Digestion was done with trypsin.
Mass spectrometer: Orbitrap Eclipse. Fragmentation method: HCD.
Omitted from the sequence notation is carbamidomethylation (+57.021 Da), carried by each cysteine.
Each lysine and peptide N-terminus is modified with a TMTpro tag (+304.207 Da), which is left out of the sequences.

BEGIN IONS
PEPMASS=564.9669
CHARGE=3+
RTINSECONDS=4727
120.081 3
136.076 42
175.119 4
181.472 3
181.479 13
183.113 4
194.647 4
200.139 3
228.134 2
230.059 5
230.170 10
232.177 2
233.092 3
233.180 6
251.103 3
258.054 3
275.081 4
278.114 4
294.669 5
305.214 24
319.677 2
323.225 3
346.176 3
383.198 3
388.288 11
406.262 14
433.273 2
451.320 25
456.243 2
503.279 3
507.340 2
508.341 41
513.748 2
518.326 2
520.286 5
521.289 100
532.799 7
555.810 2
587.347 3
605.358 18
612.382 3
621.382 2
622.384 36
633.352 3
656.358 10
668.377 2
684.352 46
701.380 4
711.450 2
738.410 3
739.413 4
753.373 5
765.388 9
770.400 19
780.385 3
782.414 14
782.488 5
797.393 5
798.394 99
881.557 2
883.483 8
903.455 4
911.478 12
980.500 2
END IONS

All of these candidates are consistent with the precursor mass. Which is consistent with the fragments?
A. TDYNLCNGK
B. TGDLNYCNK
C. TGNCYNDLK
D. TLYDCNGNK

The answer is A, TDYNLCNGK.

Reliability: 0.99
Fragment matches: y(1) 451.320, y(2) 508.341, y(3) 622.384, y(4) 782.414, b(1) 406.262, b(2) 521.289, b(3) 684.352, b(4) 798.394, b(5) 911.478, y(3)-NH3 605.358, y(4)-NH3 765.388, y(4)-NH3²⁺ 383.198, b(2)-H2O 503.279, b(4)-H2O 780.385, a(3) 656.358, a(4) 770.400, a(5) 883.483, NL-CO internal 200.139, NL internal 228.134, CN internal 275.081, YN internal 278.114, imm(Y) 136.076, cleaved tag 305.214